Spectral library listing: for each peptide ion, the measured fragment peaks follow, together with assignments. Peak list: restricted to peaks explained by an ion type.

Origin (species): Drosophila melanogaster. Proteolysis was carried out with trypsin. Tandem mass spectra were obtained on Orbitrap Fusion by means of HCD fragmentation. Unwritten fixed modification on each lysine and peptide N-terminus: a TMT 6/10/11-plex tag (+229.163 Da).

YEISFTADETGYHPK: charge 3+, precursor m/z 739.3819
120.081 7 Imm-F
136.076 10 Imm-Y
173.092 1 int. TA
187.072 1 int. AD
230.171 20 whole tag
235.119 2 int. HP
237.168 2 y(2)^2
245.077 2 int. DE
273.135 2 int. YH-28
288.119 4 int. TAD
301.130 2 int. YH
305.698 6 y(3)^2
358.152 1 int. GYH
365.239 3 a(1)
376.276 17 y(1)
393.234 5 b(1)
466.265 1 y(6)^2
473.329 100 y(2)
494.282 3 a(2)
522.277 18 b(2)
592.378 2 y(3)-18
607.367 3 a(3)
610.389 6 y(3)
635.362 14 b(3)
694.399 1 a(4)
704.383 6 b(4)-18
722.394 18 b(4)
830.474 3 y(5)
841.469 3 a(5)
851.453 4 b(5)-18
869.463 10 b(5)
931.522 2 y(6)
942.516 1 a(6)
952.500 3 b(6)-18
970.511 6 b(6)
1023.537 2 b(7)-18
1041.548 3 b(7)
1042.552 3 y(7)-18
1156.575 8 b(8)
1285.618 2 b(9)
1286.621 3 b(9) 13C
1443.688 2 b(11)
1444.691 3 b(11) 13C
Chance of being right: 99%